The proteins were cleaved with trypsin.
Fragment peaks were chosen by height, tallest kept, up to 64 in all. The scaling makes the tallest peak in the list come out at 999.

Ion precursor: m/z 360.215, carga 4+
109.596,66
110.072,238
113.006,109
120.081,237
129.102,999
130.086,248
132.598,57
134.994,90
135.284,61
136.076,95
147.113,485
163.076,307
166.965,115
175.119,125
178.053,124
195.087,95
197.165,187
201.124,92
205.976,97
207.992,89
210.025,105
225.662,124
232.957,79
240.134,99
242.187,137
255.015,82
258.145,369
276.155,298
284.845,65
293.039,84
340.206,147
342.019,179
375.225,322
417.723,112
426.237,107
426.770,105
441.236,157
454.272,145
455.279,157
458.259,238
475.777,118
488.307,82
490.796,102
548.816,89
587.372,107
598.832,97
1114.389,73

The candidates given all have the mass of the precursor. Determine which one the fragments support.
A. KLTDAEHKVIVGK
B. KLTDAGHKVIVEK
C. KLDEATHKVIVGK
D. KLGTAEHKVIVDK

B (KLTDAGHKVIVEK).

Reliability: 99%
Fragment annotation: 129.102 [y1-H2O]; 147.113 [y1]; 258.145 [y2-H2O]; 375.225 [y3]; 276.155 [y2]; 130.086 [y1-NH3]; 458.259 [b4]; 110.072 [H immonium]; 441.236 [b4-NH3]; 455.279 [y8++]; 242.187 [b2]; 475.777 [b9++]; 417.723 [b8-NH3++]; 426.237 [b8++]; 587.372 [y5]; 426.770 [y7++]; 490.796 [y9++]; 598.832 [y11++]; 195.087 [int(GH)]; 488.307 [y4]; 284.845 [y7+++]